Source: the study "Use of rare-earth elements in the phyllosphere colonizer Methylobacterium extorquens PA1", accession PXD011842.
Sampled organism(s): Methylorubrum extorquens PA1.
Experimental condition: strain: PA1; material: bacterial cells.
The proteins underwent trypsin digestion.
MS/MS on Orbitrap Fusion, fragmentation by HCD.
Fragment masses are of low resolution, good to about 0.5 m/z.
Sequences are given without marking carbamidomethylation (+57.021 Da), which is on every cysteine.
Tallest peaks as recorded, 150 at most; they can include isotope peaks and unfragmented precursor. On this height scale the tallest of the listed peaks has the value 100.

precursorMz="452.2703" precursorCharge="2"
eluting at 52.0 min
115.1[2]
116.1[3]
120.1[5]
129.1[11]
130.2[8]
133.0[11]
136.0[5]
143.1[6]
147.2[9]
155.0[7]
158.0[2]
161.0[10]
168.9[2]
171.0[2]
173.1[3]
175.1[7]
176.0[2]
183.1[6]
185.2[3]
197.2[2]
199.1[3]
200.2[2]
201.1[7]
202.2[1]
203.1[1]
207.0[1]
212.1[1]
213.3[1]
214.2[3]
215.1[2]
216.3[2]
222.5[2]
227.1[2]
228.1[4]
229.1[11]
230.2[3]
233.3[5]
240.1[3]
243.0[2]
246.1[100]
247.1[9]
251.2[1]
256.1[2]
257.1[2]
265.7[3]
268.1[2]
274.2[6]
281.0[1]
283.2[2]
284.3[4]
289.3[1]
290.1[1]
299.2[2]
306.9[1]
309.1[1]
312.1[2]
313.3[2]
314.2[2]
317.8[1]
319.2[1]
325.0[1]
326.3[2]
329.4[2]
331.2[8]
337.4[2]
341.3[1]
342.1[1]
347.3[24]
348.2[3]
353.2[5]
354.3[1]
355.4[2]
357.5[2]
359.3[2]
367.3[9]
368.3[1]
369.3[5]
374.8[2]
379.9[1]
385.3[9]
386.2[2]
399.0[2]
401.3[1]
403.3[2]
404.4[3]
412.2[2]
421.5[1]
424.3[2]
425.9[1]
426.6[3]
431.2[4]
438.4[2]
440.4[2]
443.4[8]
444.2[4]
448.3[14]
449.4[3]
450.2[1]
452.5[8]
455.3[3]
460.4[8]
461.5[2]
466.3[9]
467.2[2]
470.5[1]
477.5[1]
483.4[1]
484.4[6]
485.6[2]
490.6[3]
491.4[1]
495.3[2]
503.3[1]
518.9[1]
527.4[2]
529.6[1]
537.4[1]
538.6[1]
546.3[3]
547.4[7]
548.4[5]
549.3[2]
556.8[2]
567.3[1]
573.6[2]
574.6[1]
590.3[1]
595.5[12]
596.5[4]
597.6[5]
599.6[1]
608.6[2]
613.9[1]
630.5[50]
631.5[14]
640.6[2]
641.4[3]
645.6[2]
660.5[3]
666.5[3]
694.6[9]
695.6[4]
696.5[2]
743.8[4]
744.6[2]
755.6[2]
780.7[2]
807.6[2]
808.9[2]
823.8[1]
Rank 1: CIGLITVK
Probability: 0.99
Mods: only the fixed ones
Calculated monoisotopic mass: 902.5259 Da
Bond coverage: 5 of 7
Source protein: Inosine-5'-monophosphate dehydrogenase (guaB, A0A1S1P243)
Residues: 200-207
Precursor neutral mass: 902.526 Da
Fragment matches: y1 147.2, y3 347.3, y4 460.4, y6 630.5, b2 274.2, b3 331.2, y1-H2O 129.1, a1 133.0, a2 or y2 246.1, y4 isotope 461.5, y6 isotope 631.5